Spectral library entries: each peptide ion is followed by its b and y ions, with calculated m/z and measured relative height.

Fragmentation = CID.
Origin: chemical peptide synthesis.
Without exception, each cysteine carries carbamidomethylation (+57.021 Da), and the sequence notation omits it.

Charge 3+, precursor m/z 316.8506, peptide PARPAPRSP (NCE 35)
116.071 5 y1
163.103 18 b3(2+)
169.097 29 b2
203.103 20 y2
211.629 32 b4(2+)
228.632 48 y4(2+)
247.148 71 b5(2+)
264.150 5 y5(2+)
295.674 9 b6(2+)
325.198 34 b3
359.204 9 y3
373.725 24 b7(2+)
390.727 39 y7(2+)
422.251 15 b4
426.246 999 y8(2+)
456.257 69 y4
493.288 12 b5
624.346 12 y6

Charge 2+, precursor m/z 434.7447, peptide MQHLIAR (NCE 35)
175.119 34 y1
246.156 82 y2
260.106 241 b2
305.195 883 y5(2+)
312.170 1 b5(2+)
359.240 216 y3
369.224 55 y6(2+)
397.165 170 b3
472.324 309 y4
510.249 95 b4
609.383 999 y5
623.333 59 b5
694.370 38 b6
737.442 60 y6

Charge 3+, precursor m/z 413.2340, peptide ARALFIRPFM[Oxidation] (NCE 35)
150.095 5 b3(2+)
166.053 201 y1
206.637 6 b4(2+)
228.146 21 b2
280.171 78 b5(2+)
299.183 34 b3
313.122 58 y2
336.713 96 b6(2+)
340.183 164 y5(2+)
412.267 1 b4
413.718 6 y6(2+)
463.290 31 b8(2+)
470.260 2 y7(2+)
536.824 999 b9(2+)
559.335 279 b5
566.276 374 y4
672.419 68 b6
679.360 188 y5
826.428 11 y6
828.520 2 b7
1010.549 1 y8

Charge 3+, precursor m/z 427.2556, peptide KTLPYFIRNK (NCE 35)
131.081 4 y2(2+)
147.113 43 y1
172.121 1 b3(2+)
209.132 20 y3(2+)
230.150 15 b2
261.156 107 y2
302.179 4 b5(2+)
343.234 34 b3
375.713 12 b6(2+)
417.257 223 y3
420.740 3 y6(2+)
432.255 3 b7(2+)
440.287 76 b4
525.808 999 y8(2+)
530.341 519 y4
603.350 145 b5
677.409 364 y5
750.419 43 b6
840.473 74 y6
863.503 1 b7
937.525 209 y7
1019.604 1 b8
1050.609 1 y8

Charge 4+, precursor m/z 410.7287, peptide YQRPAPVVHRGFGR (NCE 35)
116.574 1 y2(2+)
175.119 15 y1
190.108 1 y3(2+)
198.115 3 y5(3+)
218.619 2 y4(2+)
224.619 29 b3(2+)
232.140 3 y2
243.802 18 y6(3+)
273.145 14 b4(2+)
276.824 65 y7(3+)
292.129 93 b2
296.669 35 y5(2+)
308.664 263 b5(2+)
342.198 803 y9(3+)
350.194 3 b9(3+)
357.190 242 b6(2+)
365.199 271 y6(2+)
379.209 9 y3
402.228 624 b10(3+)
414.733 129 y7(2+)
421.235 6 b11(3+)
436.230 70 y4
448.230 54 b3
450.262 1 y12(3+)
456.259 29 b8(2+)
464.267 389 y8(2+)
470.258 10 b12(3+)
489.265 22 b13(3+)
512.794 999 y9(2+)
524.788 8 b9(2+)
545.283 36 b4
548.312 36 y10(2+)
592.331 2 y5
596.839 64 y11(2+)
616.320 289 b5
631.349 1 b11(2+)
713.373 3 b6
729.390 1 y6
733.394 1 b13(2+)
812.441 27 b7
828.459 1 y7
911.510 2 b8